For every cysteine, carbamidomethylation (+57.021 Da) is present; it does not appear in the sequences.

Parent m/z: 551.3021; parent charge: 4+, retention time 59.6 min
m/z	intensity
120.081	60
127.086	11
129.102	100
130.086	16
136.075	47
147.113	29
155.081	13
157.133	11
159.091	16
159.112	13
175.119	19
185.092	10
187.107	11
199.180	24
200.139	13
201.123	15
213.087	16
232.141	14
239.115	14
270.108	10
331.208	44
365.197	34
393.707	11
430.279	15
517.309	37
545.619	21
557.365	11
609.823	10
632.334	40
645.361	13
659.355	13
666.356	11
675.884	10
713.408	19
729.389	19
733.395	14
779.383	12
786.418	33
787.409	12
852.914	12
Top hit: AKIDM(ox)TDKLVSVVGPDSVVGR, high, 99%
Formula: C94H164N26O32S
Calculated monoisotopic mass: 2201.1726 Da
Precursor mass error: +3.0 ppm
Matched intensity: 33%
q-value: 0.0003
Order taken from the database: A1-K2, I3-S11
Labelled peaks:
y1	175.12
y2	232.14
y3	331.21
y4	430.28
y5	517.31
y6	632.33
y7	729.39
y7++	365.20
y8++	393.71
b2	200.14
b11++	609.82
b12++	659.36
int GPD	270.11

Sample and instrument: Proteolysis: trypsin. Frag. method: HCD.